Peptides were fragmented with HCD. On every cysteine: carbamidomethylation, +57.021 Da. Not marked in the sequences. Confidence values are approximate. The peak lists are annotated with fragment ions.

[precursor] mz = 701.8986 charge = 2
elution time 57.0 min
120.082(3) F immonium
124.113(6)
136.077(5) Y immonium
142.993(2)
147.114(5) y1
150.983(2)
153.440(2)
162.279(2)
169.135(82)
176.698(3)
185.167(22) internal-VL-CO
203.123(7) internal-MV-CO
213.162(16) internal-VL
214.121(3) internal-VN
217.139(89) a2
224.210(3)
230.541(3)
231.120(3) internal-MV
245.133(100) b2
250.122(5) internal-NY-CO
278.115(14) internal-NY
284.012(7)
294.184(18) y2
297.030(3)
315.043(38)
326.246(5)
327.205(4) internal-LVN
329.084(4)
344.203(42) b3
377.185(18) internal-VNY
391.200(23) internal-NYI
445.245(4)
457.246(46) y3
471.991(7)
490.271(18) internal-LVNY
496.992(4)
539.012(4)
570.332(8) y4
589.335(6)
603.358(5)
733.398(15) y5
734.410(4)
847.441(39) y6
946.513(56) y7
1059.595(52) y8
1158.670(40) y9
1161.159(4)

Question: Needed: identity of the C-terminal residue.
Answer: K (lysine).

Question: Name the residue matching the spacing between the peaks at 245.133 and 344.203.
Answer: The gap is 99.070, which matches valine (V), residue mass 99.068.

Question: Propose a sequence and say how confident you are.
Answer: LMVLVNYIYFK
Certainty: 99%

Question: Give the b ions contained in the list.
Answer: b2 and b3.

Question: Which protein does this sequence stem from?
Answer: Kallistatin (SERPINA4, P29622), residues 206 to 216.

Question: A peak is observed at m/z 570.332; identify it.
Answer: It is y4 at m/z 570.332: the last 4 residues (IYFK), charge 1+.

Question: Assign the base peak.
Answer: The ion at m/z 245.133 is b2, corresponding to the first 2 residues (LM), charge 1+.